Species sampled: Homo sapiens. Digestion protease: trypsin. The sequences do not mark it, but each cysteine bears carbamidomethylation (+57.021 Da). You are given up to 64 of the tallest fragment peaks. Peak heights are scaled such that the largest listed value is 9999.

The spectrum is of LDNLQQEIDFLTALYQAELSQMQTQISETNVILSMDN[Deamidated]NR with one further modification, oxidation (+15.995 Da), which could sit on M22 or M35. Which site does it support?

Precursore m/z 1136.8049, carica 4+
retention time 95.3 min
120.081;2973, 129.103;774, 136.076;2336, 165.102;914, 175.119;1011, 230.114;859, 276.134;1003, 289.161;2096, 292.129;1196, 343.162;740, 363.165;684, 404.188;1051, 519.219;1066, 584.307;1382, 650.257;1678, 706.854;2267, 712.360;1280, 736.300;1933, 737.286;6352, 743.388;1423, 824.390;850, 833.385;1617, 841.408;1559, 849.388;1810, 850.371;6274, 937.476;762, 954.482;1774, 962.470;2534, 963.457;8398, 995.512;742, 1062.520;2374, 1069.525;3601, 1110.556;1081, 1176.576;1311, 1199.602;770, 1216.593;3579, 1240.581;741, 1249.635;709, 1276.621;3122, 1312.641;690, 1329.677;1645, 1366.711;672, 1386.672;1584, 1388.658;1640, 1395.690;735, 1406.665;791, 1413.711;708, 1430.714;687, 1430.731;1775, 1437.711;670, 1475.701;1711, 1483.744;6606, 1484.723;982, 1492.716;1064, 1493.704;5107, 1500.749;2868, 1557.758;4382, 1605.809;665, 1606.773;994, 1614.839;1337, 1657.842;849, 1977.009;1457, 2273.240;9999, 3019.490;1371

It is M22, and not M35, that fits y6 at 737.286, y7 at 850.371 and y8 at 963.457. Position of the modification: M22. Written out: LDNLQQEIDFLTALYQAELSQM[Oxidation]QTQISETNVILSMDN[Deamidated]NR.

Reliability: 95%
Peak identities: y1 175.119, y2 289.161, y3 404.188, y4 519.219, y5 650.257, y6 737.286, y7 850.371, y8 963.457, y9 1062.520, y10 1176.576, y12 1406.665, y13 1493.704, y14 1606.773, y27^2 1557.758, b3 343.162, b5 584.307, b6 712.360, b7 841.408, b8 954.482, b9 1069.525, b10 1216.593, b11 1329.677, b12 1430.714, b14 1614.839, b17 1977.009, y12-H2O 1388.658, y13-H2O 1475.701, b7-NH3 824.390, b8-NH3 937.476, b11-NH3 1312.641, b12-NH3 1413.711, b13-H2O 1483.744, b13-NH3 1484.723, internal QT 230.114, internal YQ 292.129, internal YQA 363.165, F immonium 120.081, Y immonium 136.076